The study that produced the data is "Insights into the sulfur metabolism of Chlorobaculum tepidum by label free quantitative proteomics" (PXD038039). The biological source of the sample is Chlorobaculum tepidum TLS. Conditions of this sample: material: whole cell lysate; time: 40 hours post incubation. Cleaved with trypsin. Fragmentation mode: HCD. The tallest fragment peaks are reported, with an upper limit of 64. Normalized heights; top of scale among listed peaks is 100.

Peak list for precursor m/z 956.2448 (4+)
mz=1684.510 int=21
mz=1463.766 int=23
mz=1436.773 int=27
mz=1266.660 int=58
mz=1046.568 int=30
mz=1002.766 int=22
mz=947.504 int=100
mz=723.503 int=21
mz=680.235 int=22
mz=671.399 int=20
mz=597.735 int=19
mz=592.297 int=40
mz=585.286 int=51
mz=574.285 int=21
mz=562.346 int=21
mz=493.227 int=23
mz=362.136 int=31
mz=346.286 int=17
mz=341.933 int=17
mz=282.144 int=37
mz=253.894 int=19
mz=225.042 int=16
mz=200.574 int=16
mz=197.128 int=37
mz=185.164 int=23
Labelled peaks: 947.504 (y8); 1046.568 (y9); 1266.660 (y11); 1436.773 (y13); 493.227 (b4); 592.297 (b5); 362.136 (b3-H2O); 574.285 (b5-H2O); 197.128 (int VP); 585.286 (int PTTIGD)
Match: YDTLVIVPTTIGDPVISNSGIDDGIGYVPTHHNTLK
Posterior probability: 0.60
Alternatives: nothing close
Precursor neutral mass: 3820.950 Da